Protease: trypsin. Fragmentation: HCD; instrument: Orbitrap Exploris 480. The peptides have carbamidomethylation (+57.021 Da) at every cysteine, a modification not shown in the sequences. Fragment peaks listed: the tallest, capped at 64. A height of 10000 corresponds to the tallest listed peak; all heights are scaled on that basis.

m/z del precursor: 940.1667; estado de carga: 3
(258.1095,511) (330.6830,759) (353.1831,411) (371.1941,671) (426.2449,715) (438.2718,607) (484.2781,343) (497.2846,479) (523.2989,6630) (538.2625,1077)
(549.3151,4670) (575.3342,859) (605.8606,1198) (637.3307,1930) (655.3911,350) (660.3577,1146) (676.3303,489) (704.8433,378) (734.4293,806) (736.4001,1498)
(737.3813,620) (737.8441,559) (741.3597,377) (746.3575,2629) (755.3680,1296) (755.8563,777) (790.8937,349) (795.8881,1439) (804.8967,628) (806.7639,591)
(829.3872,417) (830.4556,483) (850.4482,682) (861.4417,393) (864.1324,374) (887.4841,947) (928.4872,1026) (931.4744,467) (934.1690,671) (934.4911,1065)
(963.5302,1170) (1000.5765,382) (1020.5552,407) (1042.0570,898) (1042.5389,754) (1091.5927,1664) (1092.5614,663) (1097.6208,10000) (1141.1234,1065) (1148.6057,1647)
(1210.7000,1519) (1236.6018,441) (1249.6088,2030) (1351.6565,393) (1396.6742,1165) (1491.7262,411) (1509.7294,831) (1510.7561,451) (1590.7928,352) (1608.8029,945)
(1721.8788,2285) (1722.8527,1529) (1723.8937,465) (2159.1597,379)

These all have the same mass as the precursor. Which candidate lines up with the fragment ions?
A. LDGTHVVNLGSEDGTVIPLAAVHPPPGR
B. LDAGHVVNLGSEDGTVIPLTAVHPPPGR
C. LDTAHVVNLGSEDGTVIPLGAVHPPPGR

Best fit: C
For the b and y ions, the match counts are 7 for A, 7 for B and 35 for C.

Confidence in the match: 0.99
Fragment matches:
1097.6208 y(11)
523.2989 y(5)
549.3151 y(11)^2+
746.3575 b(15)-H2O^2+
1721.8788 b(17)
637.3307 b(6)
1091.5927 y(22)^2+
1148.6057 b(23)^2+
1210.7000 y(12)
736.4001 b(7)
795.8881 b(16)-H2O^2+
755.3680 b(15)^2+
605.8606 y(12)^2+
963.5302 b(9)
660.3577 y(6)
538.2625 b(5)
1141.1234 y(23)^2+
934.4911 precursor-NH3^3+
928.4872 y(19)^2+
887.4841 y(9)
1608.8029 b(16)
1042.0570 y(21)^2+
575.3342 int(PLGAVH)
1509.7294 b(15)
734.4293 y(15)^2+
330.6830 y(6)^2+
426.2449 y(4)
850.4482 b(8)
934.1690 precursor-H2O^3+
804.8967 b(16)^2+
438.2718 int(PLGAV)
676.3303 b(13)^2+
830.4556 y(8)
1236.6018 b(12)
1491.7262 b(15)-H2O
1020.5552 b(10)
1351.6565 b(13)
861.4417 b(17)^2+
1000.5765 y(10)
2159.1597 b(22)
704.8433 b(14)^2+
864.1324 y(26)^3+
1590.7928 b(16)-H2O
655.3911 y(13)^2+